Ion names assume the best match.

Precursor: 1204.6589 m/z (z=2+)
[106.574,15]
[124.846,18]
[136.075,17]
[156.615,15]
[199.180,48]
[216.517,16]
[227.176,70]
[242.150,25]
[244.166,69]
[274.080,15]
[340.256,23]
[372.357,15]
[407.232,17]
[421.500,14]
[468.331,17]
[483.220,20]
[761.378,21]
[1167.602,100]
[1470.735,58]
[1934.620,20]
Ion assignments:
136.075 → Imm-Y
199.180 → a2
227.176 → b2
242.150 → int(IQ)
244.166 → y2
340.256 → b3
407.232 → y3
1167.602 → y10
1470.735 → y13
Leading candidate: LIIQSNGLVTTTPTSSQFLYPK
P(correct): 0.90
Mods: none; Elemental formula: C110H178N26O34; Precursor error: +1.4 ppm; Intensity explained: 70%; Bond coverage: 6 of 21; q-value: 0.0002; From protein: Transcription factor JunD (JUND, P17535); Residues: 106-127; Taxon: Homo sapiens; Precursor neutral mass: 2407.303 Da

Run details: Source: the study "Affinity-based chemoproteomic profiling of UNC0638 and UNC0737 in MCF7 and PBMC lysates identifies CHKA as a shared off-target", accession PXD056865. The sample is from Homo sapiens. The sample: strain: MCF7; material: whole cell lysate; extract: affinity pull-down on immobilised UNC0965 (biotinylated UNC0638). Digestion enzyme: trypsin. The instrument in this experiment was Q Exactive. Multiply charged fragments may be listed at their singly charged m/z, since the data were charge-deconvoluted.